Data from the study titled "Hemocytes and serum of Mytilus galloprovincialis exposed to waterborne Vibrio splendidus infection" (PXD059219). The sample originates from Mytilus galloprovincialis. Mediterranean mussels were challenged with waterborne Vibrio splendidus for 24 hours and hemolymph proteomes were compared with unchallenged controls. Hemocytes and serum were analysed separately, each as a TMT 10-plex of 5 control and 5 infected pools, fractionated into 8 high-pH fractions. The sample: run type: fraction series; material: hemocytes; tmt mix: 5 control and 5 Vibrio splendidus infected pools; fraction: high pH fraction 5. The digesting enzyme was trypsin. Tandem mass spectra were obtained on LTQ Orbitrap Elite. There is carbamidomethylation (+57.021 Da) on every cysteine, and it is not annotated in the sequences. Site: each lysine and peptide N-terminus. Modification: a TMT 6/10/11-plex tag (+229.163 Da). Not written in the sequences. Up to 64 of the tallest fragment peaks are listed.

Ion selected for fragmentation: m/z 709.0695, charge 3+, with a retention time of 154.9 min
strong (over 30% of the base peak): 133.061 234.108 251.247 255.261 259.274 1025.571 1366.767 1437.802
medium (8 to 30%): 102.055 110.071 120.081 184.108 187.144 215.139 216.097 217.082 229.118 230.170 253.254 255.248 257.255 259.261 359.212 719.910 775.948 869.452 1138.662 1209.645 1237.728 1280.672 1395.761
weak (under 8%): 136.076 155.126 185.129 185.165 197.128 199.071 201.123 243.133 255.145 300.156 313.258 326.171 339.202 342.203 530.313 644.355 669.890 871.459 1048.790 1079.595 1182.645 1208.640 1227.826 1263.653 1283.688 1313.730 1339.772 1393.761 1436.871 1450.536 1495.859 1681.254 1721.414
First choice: EHKGDIVEALVELTN
Conf.: 99%
Monoisotopic mass: 2124.1832 Da
Mass error: +1.6 ppm
Bond coverage: 9 of 14
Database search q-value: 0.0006
Neutral mass: 2124.187 Da
Order taken from the database: H2-D5, V11-L13
Fragment matches: 133.061 is y1, 234.108 is y2, 359.212 is b1, 1025.571 is b5, 1138.662 is b6, 1237.728 is b7, 1366.767 is b8, 1437.802 is b9, 775.948 is b10²⁺, 216.097 is y2-H2O, 217.082 is y2-NH3, 185.129 is int. AL, 187.144 is int. LT-CO, 197.128 is int. LT-H2O, 201.123 is int. DI-CO, 215.139 is int. LT, 229.118 is int. DI, 243.133 is int. EL, 300.156 is int. VEA, 342.203 is int. IVE, 530.313 is int. KGD, 102.055 is imm. E, 110.071 is imm. H, 230.170 is cleaved tag